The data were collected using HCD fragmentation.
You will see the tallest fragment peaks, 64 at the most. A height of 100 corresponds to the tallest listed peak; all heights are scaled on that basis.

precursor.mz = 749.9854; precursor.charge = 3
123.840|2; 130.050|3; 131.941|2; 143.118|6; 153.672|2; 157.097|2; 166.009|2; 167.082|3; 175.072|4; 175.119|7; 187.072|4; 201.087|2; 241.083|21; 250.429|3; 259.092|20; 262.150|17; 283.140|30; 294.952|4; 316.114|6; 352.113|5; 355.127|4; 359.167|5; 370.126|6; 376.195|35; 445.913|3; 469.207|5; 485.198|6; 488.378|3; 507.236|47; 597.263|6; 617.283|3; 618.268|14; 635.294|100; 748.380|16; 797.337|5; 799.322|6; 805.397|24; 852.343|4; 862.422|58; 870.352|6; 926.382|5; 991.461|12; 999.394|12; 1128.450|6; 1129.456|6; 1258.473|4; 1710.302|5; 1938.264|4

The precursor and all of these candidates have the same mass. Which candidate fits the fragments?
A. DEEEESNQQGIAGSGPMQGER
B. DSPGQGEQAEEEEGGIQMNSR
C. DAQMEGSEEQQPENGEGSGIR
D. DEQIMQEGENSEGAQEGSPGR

B fits best. Matched b and y ions stand at 2 for A, 14 for B, 2 for C and 1 for D.

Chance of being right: 99%
Peak labels: y1 (175.119), y2 (262.150), y3 (376.195), y4 (507.236), y5 (635.294), y6 (748.380), y7 (805.397), y8 (862.422), y9 (991.461), b5 (485.198), b8 (799.322), b9 (870.352), b10 (999.394), b11 (1128.450), y3-NH3 (359.167), y5-H2O (617.283), y5-NH3 (618.268), b9-H2O (852.343), a2 (175.072), GE internal (187.072), AE internal (201.087), EE-H2O internal (241.083), EE internal (259.092), PGQ internal (283.140), EEG internal (316.114), PGQGE internal (469.207), PGQGEQ internal (597.263), b11 13C (1129.456)